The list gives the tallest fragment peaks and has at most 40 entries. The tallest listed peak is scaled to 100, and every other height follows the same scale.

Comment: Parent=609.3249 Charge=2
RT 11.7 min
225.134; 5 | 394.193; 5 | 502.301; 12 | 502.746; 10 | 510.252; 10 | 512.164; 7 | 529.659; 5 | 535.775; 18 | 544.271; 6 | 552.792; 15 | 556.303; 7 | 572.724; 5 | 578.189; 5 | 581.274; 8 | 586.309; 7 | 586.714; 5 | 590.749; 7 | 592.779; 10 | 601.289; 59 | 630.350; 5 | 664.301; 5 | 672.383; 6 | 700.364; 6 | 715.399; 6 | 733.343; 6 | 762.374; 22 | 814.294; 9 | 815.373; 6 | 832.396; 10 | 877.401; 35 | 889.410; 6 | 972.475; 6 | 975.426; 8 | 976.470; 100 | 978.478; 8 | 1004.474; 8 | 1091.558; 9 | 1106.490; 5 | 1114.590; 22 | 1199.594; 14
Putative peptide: LKVDC[Carbamidomethyl]TPTGVK
Match confidence: high
PTMs: carbamidomethylation on C5
Mass error: -10.9 ppm
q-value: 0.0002
Protein's organism: Periconia digitata
Neutral mass: 1216.635 Da
Fragment matches: y10-17^2+ at 544.271, y7 at 762.374, y8 at 877.401, b9 at 972.475, y9 at 976.470

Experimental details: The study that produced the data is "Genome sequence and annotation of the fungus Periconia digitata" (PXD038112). Organism(s): Periconia digitata. Sample conditions: strain: Y3 (CNCM I-4278); material: mycelium. The enzyme used for digestion was trypsin. Which instrument? timsTOF Pro.